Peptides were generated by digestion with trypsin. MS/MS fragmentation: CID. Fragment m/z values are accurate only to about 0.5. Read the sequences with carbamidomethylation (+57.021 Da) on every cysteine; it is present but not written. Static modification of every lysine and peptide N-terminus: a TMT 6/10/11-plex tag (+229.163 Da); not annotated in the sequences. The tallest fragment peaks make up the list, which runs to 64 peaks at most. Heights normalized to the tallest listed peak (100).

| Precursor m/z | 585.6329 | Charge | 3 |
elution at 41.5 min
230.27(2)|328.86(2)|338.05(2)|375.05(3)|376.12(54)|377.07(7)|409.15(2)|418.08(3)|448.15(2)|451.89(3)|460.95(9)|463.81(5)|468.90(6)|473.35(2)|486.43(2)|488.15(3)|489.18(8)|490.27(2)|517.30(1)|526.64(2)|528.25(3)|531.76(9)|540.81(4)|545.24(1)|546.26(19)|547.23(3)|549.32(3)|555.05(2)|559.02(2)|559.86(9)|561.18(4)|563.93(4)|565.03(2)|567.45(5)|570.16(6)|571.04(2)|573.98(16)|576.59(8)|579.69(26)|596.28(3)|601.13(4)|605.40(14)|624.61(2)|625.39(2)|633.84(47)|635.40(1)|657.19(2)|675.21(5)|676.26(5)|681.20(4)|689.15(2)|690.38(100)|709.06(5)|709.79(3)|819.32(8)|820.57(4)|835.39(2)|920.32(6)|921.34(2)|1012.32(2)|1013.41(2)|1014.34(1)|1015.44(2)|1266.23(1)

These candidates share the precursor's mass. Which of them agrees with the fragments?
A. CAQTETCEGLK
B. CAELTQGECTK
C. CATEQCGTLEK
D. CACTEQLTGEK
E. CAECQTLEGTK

A, peptide CAQTETCEGLK. Totals of matched b and y ions: 13 for A, 3 for B, 4 for C, 4 for D and 2 for E.

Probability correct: 0.99
Fragment matches: 376.12 -> y1, 377.07 -> y1 isotope, 418.08 -> y5^2, 460.95 -> b2 or b6^2, 468.90 -> y6^2, 489.18 -> y2, 490.27 -> y2 isotope, 528.25 -> y3-H2O, 531.76 -> b7-H2O^2, 540.81 -> b7^2, 546.26 -> y3, 547.23 -> y3 isotope, 561.18 -> a3, 579.69 -> p-H2O^3, 596.28 -> b8-H2O^2, 605.40 -> b8^2, 633.84 -> b9^2, 675.21 -> y4, 681.20 -> b10-H2O^2, 690.38 -> b10^2 or b4, 819.32 -> b5, 835.39 -> y5, 920.32 -> b6, 921.34 -> b6 isotope